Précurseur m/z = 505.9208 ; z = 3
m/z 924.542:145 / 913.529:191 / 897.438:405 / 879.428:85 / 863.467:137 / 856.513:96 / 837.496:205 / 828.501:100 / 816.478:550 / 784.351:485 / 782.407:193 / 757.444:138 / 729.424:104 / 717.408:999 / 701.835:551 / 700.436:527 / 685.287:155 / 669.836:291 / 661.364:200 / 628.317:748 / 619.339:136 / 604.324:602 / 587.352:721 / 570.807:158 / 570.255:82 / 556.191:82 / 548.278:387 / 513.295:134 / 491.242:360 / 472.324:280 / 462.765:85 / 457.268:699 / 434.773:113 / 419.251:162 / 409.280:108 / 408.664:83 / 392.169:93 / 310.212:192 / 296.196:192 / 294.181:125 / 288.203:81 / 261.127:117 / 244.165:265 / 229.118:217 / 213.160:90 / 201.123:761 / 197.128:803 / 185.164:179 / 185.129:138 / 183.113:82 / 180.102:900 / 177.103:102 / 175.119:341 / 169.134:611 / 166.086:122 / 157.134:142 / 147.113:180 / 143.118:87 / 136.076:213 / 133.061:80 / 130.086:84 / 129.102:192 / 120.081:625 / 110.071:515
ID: LM[Oxidation]DDTSHIDAILR (prob. 99%)
Modifications: oxidation on M2
Molecular formula: C63H106N18O23S
Precursor mass error: +0.4 ppm
Explained intensity: 28%
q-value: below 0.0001
Observed mass: 1514.741 Da
Order not shown by the fragments: A10-I11
Marked peaks:
mz,ion
110.071,immonium H
175.119,y1
261.127,b2
288.203,y2
294.181,y5 2+
408.664,b7 2+
419.251,y7 2+
462.765,y8 2+
472.324,y4
513.295,y9 2+
570.807,y10 2+
587.352,y5
628.317,y11 2+
669.836,y12-CH4SO 2+
700.436,y6
701.835,y12 2+
837.496,y7
Further peaks fit a co-eluting peptide: VPVIIVC[Carbamidomethyl]GR, 2+, precursor 506.80. Ions: b2 197.128, b3 296.196, y3 392.169, b4 409.280, y4 491.242, y5 604.324, y6 717.408, y7 816.478, y8 913.529

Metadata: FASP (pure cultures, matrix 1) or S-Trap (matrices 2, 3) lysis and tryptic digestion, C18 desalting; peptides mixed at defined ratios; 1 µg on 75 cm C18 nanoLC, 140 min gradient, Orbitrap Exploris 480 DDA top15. For digestion, trypsin was used. Precursors were fragmented using HCD; instrument: Orbitrap Exploris 480.